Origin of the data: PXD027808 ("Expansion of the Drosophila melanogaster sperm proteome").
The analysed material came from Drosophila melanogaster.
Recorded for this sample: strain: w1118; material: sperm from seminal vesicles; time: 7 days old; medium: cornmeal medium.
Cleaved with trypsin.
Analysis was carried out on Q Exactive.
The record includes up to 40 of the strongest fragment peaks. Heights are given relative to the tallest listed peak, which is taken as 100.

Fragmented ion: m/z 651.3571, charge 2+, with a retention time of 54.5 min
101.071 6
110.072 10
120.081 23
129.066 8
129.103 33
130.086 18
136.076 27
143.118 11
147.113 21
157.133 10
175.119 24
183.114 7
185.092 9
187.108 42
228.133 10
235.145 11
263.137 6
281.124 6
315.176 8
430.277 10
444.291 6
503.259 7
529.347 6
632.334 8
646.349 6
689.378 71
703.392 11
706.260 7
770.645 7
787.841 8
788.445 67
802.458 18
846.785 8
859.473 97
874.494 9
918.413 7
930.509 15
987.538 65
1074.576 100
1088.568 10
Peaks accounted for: 101.071 is a2 | 129.066 is b2 | 175.119 is y1 | 187.108 is internal VS | 228.133 is b3 | 430.277 is y4 | 529.347 is y5 | 689.378 is y6 | 788.445 is y7 | 859.473 is y8 | 930.509 is y9 | 987.538 is y10 | 1074.576 is y11
Sequences that fit: {"GAVSGAAVC(cam)VAAIR": "90%"}
Mods: carbamidomethylation on C9
Chemical formula: C54H96N18O17S
Share of listed intensity explained: 63%
Bond coverage: 10 of 13
Source protein: Cytosol aminopeptidase (S-Lap8, Q7K5K9)
Location: 318-331
Taxon: Drosophila melanogaster